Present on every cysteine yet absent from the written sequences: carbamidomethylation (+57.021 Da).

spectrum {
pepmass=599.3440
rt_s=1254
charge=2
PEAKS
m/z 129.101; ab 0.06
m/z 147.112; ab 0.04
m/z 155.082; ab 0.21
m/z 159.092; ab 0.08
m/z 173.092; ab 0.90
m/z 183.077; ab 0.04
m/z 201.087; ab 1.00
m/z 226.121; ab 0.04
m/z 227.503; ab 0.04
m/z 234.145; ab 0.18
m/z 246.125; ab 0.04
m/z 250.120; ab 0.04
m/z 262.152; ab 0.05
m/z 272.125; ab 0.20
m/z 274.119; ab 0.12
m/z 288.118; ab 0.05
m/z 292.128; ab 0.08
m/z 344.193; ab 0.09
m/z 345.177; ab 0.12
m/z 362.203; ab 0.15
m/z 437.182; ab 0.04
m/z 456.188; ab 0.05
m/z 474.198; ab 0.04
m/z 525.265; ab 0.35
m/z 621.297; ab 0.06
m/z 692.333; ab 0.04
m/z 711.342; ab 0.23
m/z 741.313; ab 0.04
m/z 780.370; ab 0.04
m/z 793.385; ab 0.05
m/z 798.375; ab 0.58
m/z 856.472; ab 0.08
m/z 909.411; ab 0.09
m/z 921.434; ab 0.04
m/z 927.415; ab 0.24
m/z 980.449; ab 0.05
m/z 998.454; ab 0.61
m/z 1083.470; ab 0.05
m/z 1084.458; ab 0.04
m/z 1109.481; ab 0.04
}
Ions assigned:
y1 +K: 147.112
y8: 856.472
y1-H2O: 129.101
b2-NH3: 226.121
Match: NKVPSLSPIDK [60%]; or KPARANGLAGSR [5%]
Observed mass: 1196.673 Da
Another precursor seems to contribute: AEAESWYQSK/2 at m/z 599.77, with b2 201.087, y2 234.145, b3 272.125, y3 362.203, y4 525.265, y5 711.342, y6 798.375, y7 927.415, y8 998.454

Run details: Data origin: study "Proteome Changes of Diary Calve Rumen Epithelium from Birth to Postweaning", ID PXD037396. The sample derives from Bos taurus. Recorded for this sample: strain: Holstein; material: rumen epithelium. The peptides come from proteins digested with trypsin. The instrument in this experiment was Q Exactive HF; ions were fragmented by HCD.